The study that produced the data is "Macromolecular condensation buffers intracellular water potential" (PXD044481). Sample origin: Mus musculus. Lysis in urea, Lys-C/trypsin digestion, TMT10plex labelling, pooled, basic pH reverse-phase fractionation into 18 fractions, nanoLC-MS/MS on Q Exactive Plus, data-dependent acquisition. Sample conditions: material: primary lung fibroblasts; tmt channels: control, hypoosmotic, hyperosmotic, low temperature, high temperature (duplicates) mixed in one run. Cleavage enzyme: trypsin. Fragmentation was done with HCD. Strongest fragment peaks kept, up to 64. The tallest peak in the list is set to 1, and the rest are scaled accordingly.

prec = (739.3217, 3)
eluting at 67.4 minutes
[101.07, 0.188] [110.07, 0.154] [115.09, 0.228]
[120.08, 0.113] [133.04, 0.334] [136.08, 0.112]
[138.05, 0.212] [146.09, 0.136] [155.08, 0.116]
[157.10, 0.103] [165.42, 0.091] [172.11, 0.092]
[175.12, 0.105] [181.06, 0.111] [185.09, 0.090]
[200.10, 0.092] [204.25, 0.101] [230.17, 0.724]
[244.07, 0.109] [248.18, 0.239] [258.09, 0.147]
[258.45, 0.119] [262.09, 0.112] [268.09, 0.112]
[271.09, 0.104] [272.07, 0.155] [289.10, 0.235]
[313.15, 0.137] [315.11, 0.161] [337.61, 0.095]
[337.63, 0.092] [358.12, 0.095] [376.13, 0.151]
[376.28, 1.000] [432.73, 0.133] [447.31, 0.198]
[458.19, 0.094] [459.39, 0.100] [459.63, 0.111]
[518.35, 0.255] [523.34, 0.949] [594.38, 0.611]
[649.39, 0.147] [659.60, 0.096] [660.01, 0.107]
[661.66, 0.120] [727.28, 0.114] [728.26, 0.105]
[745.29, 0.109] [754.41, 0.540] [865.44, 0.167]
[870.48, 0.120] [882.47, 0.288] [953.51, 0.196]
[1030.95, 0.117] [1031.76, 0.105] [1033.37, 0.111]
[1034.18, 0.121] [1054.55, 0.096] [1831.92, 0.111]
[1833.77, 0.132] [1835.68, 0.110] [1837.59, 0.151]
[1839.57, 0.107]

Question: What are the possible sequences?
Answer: QC[Carbamidomethyl]SPSQGPC[Carbamidomethyl]C[Carbamidomethyl]TAQC[Carbamidomethyl]AFK[TMT6plex]
Confidence: near certain
Alternative assignments: none

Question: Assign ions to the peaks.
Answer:
ion	m/z
y1	376.28
y2	523.34
intact tag	230.17
y3	594.38
y4	754.41
imm(C(cam))	133.04
y5	882.47
b2	289.10
y6	953.51
a1	101.07
y5-NH3	865.44
GPC[Carbamidomethyl] internal	315.11
b2-NH3	272.07
b3	376.13
PC[Carbamidomethyl] internal	258.09
PSQ internal	313.15
GP internal	155.08
b7-H2O	727.28
imm(F)	120.08
C[Carbamidomethyl]T internal	262.09
C[Carbamidomethyl]T-H2O internal	244.07
b7	745.29
b7-NH3	728.26
b2-H2O	271.09
SP-CO internal	157.10
y7	1054.55
b3-H2O	358.12
AQ internal	200.10
AQ-CO internal	172.11
SP internal	185.09

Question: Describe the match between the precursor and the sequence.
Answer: m/z calculated: 739.3233. Resulting error: -2.2 ppm.